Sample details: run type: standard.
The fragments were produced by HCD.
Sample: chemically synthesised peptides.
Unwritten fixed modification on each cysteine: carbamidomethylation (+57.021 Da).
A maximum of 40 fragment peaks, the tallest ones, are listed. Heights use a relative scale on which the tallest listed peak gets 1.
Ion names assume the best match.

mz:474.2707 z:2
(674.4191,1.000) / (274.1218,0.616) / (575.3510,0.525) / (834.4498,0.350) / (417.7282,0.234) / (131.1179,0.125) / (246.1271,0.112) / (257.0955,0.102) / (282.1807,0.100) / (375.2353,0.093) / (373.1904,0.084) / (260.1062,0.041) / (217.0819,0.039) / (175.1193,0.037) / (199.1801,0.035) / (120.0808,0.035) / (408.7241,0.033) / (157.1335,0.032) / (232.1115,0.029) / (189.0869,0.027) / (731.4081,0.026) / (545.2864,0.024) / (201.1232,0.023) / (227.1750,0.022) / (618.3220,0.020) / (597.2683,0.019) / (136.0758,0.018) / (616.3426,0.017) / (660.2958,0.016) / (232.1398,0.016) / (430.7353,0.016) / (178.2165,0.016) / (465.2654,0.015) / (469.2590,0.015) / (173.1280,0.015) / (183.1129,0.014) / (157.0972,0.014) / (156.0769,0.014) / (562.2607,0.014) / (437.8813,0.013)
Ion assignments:
| m/z | ion |
|---|---|
| 175.12 | y1 +R |
| 375.24 | y3 +SL |
| 575.35 | y5 +TV |
| 674.42 | y6 +V |
| 834.45 | y7 +C |
| 417.73 | y7^2+ |
| 274.12 | b2 +IC |
| 373.19 | b3 +V |
| 408.72 | y7-H2O^2+ |
| 246.13 | a2 |
| 465.27 | parent-H2O^2+ |
| 173.13 | VT-CO internal |
| 183.11 | VT-H2O internal |
| 201.12 | VT internal |
| 232.11 | CV-CO internal |
| 260.11 | CV internal |
Candidate peptides: {"ICVTVSLR": "98%"}
Modified residues: only the fixed ones
Formula: C40H74N12O12S
Precursor error: -0.1 ppm
Explained intensity: 81%
Cleavages seen: 5 of 7
Residues the ladder does not order: T4-V5, S6-L7